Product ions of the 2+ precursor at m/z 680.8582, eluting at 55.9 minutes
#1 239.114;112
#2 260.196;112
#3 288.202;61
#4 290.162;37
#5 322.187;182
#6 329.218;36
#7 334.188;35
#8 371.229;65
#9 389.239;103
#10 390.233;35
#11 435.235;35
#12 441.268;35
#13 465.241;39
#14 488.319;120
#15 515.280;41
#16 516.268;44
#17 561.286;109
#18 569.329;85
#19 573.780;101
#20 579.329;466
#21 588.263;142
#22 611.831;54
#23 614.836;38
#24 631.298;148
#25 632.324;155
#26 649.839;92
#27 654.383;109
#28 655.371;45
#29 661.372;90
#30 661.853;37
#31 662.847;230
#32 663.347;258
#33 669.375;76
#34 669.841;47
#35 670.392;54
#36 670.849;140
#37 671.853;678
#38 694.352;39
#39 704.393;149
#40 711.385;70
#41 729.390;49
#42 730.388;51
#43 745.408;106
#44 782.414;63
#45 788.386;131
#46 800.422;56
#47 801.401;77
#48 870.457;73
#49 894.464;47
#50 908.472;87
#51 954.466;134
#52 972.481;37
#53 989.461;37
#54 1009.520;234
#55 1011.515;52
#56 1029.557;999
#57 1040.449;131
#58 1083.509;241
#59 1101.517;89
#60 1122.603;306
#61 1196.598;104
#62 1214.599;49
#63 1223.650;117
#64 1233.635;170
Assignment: HTITYLAGDEIK [99%]
Molecular formula: C61H97N15O20
Theoretical neutral mass: 1359.7034 Da
Precursor mass error: -1.2 ppm
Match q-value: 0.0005
Neutral mass: 1359.702 Da
Peak labels: y2 +IK 260.196 | y3 +E 389.239 | y5 +GD 561.286 | y6 +A 632.324 | y7 +L 745.408 | y8 +Y 908.472 | y9 +T 1009.520 | y10 +I 1122.603 | y11 +T 1223.650 | b2 +HT 239.114 | b6 729.390 | b7 +A 800.422 | b9 +GD 972.481 | b10 +E 1101.517 | b11 +I 1214.599 | y3-H2O 371.229 | b3-H2O 334.188 | b4-H2O 435.235 | b6-H2O 711.385 | b7-H2O 782.414 | b9-H2O 954.466 | b10-H2O 1083.509 | b11-H2O 1196.598 | precursor-H2O(2+) 671.853

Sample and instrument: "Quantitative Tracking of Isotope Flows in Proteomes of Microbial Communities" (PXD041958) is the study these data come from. Sample details: organism: acid mine drainage microbial community; material: biofilm; time: time point 0; setting: laboratory bioreactor, 40 °C, aerobic. Protease: trypsin. The peptide ions were fragmented by CID; the mass spectrometer was LTQ Orbitrap Velos.